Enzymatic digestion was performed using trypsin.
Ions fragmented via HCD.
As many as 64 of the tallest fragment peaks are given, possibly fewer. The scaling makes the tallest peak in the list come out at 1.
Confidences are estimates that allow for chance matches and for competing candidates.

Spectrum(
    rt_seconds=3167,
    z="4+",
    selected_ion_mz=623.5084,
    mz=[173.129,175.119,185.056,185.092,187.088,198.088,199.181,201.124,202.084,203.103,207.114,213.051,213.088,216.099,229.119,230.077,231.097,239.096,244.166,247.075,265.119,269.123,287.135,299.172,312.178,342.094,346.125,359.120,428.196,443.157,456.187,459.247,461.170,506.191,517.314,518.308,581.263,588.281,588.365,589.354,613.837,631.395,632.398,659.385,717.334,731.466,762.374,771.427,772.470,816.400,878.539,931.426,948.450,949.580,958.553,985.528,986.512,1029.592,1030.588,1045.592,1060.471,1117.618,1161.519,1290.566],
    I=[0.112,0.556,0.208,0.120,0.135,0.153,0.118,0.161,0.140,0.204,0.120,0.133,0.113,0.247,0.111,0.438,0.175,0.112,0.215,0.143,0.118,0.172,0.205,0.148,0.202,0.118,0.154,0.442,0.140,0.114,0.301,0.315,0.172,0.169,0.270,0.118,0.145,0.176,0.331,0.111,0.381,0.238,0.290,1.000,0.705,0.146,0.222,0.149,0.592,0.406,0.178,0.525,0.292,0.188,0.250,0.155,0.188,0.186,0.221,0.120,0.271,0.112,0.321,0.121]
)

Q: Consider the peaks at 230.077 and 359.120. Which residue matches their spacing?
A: The residue mass of glutamate (E) is 129.043, which matches the gap of 129.043.

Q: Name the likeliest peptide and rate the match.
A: DNEFMTADNYETEDVEEFHR
How sure: 99%

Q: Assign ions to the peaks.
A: 175.119: y1+; 312.178: y2+; 459.247: y3+; 717.334: y5+; 816.400: y6+; 931.426: y7+; 1060.471: y8+; 1161.519: y9+; 581.263: y9++; 1290.566: y10+; 230.077: b2+; 359.120: b3+; 506.191: b4+; 213.051: b2-NH3+; 342.094: b3-NH3+; 202.084: a2+; 346.125: int. TED

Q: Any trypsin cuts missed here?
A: No site was missed.

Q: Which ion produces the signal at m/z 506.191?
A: The peak at m/z 506.191 is assigned to b4+, which represents the first 4 residues (DNEF), charge 1+.

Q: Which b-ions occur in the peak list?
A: b2, b3 and b4.